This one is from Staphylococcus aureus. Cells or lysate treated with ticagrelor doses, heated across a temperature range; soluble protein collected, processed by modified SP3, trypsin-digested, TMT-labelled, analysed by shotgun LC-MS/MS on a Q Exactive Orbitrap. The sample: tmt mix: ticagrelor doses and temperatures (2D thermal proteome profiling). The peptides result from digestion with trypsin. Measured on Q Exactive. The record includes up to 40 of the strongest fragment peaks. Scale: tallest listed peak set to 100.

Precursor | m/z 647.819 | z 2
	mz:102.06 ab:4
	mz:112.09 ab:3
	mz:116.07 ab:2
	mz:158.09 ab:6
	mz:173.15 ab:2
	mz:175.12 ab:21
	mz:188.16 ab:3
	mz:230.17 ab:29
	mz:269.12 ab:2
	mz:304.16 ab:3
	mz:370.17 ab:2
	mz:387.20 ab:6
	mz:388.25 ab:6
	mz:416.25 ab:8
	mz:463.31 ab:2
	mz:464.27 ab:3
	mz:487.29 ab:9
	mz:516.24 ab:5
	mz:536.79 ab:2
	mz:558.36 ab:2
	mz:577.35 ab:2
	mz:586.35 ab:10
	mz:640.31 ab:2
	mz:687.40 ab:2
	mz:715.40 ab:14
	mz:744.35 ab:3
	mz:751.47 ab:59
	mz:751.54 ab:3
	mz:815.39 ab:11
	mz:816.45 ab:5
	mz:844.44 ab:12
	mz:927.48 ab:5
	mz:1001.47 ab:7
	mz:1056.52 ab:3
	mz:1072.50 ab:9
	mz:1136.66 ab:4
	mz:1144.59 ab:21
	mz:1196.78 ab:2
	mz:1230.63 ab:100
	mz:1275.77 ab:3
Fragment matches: y1 +R 175.12; y2 +E 304.16; b1 +(+229.16)-W 416.25; b2 +A 487.29; b3 +V 586.35; b4 +E 715.40; b5 +E 844.44; y1-NH3 158.09; y3-CH4SO 387.20; y4-CH4SO 516.24; y6-CH4SO 744.35; y7-CH4SO 815.39; b6-CH4SO 927.48; b7-CH4SO 1056.52; a1 388.25; a3 558.36; a4 687.40; a5 816.45; imm(E) 102.06; imm(R-NH3) 112.09; tag ion 230.17
Candidates:
1. (+229.16)-WAVEEM(+15.99)ER, probability 99%
Modifications: a TMT 6/10/11-plex tag on the N-terminus and oxidation on M6
Formula: C53[13C]4H88N13[15N]O18S
Calculated monoisotopic mass: 1293.6226 Da
Cleavages seen: 7 of 7
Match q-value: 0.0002
Measured neutral mass: 1293.623 Da